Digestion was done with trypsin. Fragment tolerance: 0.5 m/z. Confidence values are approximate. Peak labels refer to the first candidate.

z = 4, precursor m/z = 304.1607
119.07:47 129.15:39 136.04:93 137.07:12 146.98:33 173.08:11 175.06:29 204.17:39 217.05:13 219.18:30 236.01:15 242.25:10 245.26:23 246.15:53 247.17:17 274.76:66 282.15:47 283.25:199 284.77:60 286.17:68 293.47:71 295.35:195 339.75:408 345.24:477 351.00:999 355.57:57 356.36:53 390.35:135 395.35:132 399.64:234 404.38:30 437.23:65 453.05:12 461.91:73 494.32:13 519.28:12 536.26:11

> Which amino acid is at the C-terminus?
Arginine, symbol R.

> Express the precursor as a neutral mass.
1212.614 Da = 4 × (m/z − 1.00728).

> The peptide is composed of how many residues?
The peptide is 9 residues long.

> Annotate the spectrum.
{"136.04": "imm. Y", "175.06": "y1", "204.17": "b3 2+", "219.18": "y3 2+", "283.25": "y4 2+", "339.75": "y5 2+", "351.00": "y8 3+", "390.35": "b3-NH3", "395.35": "y6-H2O 2+", "404.38": "y6 2+", "437.23": "y3", "461.91": "y7 2+", "536.26": "b4"}

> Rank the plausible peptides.
YKDEIKFDR (confident)